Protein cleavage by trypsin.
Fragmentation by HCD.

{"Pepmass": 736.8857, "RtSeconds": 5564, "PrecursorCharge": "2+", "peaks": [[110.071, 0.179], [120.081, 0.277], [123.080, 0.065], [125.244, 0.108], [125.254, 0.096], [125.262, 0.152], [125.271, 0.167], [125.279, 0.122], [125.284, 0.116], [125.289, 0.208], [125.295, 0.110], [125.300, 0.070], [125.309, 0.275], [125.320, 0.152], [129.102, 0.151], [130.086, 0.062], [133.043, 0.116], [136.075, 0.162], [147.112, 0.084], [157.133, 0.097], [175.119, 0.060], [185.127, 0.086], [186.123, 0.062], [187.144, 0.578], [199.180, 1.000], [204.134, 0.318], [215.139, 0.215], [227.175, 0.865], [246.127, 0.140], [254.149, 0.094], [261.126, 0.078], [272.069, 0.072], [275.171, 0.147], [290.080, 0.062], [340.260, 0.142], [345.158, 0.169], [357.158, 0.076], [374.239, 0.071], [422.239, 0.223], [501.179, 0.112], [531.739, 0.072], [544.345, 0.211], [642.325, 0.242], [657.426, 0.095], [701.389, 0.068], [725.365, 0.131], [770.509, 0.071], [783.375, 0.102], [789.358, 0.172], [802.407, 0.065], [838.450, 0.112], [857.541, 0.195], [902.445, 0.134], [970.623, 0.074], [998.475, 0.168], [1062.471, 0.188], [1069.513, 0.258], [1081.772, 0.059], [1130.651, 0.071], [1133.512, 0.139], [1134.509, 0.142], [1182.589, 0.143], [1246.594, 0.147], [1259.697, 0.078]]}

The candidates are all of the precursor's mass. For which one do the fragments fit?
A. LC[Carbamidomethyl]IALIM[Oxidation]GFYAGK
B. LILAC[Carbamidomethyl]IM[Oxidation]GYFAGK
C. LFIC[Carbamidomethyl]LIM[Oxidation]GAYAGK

Candidate B. Matching b and y ions: 6 for A, 13 for B and 4 for C.

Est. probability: 0.99
Fragment annotation:
147.112 y1
204.134 y2
275.171 y3
422.239 y4
642.325 y6
789.358 y7
902.445 y8
1062.471 y9
531.739 y9++
1133.512 y10
1246.594 y11
227.175 b2
340.260 b3
129.102 y1-H2O
130.086 y1-NH3
186.123 y2-H2O
725.365 y7-CH4SO
838.450 y8-CH4SO
998.475 y9-CH4SO
1069.513 y10-CH4SO
1182.589 y11-CH4SO
199.180 a2
157.133 LA-CO internal
185.127 LA internal
261.126 IM[Oxidation] internal
345.158 LAC[Carbamidomethyl] internal
120.081 imm(F)
133.043 imm(C(cam))
136.075 imm(Y)
1134.509 y10 isotope